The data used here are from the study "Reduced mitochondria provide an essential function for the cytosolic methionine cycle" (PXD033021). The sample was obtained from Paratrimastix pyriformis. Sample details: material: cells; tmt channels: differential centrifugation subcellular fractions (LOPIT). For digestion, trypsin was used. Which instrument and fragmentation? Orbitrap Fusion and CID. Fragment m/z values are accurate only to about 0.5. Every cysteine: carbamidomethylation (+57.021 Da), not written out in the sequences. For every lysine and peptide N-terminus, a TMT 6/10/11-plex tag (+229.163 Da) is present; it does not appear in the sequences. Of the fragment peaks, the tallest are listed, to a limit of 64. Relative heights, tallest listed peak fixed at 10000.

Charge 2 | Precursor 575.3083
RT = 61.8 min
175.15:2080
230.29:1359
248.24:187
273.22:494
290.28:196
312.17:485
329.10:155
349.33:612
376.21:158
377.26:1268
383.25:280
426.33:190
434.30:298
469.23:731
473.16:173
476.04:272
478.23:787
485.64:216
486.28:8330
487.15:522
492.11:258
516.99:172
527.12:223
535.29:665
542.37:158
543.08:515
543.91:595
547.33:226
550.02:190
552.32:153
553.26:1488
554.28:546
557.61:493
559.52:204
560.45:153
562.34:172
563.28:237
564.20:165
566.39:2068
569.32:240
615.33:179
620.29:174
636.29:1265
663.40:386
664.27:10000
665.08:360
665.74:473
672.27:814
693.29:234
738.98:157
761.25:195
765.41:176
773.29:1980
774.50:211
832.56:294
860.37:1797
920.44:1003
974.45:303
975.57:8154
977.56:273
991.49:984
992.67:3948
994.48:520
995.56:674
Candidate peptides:
1. FTGEPVDR (confidence 99%)
Intensity explained: 67% | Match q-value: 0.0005 | From protein: Uncharacterized protein (PAPYR_11756, A0ABQ8U372) | Protein positions: 210-217 | Protein's organism: Paratrimastix pyriformis | Measured neutral mass: 1148.602 Da | Order not shown by the fragments: P5-V6
Assignments:
ion	m/z
y1	175.15
y2-NH3	273.22
a1	349.33
b1	377.26
y4-NH3	469.23
b2	478.23
y4	486.28
y4 13C	487.15
b3	535.29
p-H2O^2	566.39
a4	636.29
b4	664.27
b4 13C	665.08
y6	672.27
y7	773.29
b6	860.37
b7	975.57